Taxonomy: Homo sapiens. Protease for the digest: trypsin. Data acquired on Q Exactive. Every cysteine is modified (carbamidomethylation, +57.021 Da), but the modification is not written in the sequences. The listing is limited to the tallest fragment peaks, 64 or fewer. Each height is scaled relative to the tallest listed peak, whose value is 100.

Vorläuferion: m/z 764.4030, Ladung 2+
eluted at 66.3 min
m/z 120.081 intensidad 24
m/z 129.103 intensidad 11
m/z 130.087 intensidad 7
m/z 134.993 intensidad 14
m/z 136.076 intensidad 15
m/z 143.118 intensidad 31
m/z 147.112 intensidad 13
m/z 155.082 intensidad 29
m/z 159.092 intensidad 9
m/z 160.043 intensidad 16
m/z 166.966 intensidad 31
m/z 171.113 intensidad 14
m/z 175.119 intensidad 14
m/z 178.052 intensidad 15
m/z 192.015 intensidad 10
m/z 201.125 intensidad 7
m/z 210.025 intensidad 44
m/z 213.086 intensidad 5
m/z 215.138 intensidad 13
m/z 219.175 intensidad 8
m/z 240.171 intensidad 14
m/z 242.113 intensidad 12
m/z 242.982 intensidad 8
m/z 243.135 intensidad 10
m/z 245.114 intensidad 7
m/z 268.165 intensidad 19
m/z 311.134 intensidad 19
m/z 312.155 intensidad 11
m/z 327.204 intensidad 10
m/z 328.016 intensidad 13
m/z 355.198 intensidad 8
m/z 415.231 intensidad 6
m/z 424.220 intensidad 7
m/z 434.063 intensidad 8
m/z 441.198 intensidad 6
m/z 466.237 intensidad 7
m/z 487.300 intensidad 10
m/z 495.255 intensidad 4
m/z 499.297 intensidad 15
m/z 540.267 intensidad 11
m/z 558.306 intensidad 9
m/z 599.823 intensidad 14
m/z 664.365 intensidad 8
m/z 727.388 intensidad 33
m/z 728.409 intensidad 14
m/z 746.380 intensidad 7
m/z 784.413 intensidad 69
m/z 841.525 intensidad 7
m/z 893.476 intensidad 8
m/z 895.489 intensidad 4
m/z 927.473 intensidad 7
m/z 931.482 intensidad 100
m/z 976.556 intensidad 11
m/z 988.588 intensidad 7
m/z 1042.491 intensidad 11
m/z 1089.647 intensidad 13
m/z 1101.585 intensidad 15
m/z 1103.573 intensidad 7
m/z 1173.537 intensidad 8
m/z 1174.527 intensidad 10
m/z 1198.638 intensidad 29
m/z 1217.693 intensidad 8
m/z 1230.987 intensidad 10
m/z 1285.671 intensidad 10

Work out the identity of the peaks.
- 175.119: y1 +R
- 499.297: y4 +PNL
- 727.388: y6 +PM
- 784.413: y7 +G
- 931.482: y8 +F
- 1101.585: y10 +GI
- 1198.638: y11 +P
- 599.823: y11(2+)
- 1285.671: y12 +S
- 243.135: b2 +EL
- 312.155: b3-H2O
- 215.138: a2
- 242.113: internal-SPG
- 268.165: internal-PGI
- 355.198: internal-LSPG
- 415.231: internal-PGIF
- 120.081: imm. F

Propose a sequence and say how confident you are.
ELSPGIFGPMPNLR [99%]

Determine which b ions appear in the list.
b2.

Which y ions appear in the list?
y1, y4, y6, y7, y8, y10, y11 and y12.

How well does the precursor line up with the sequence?
The m/z calculates to 764.4030, so the error is -0.1 ppm.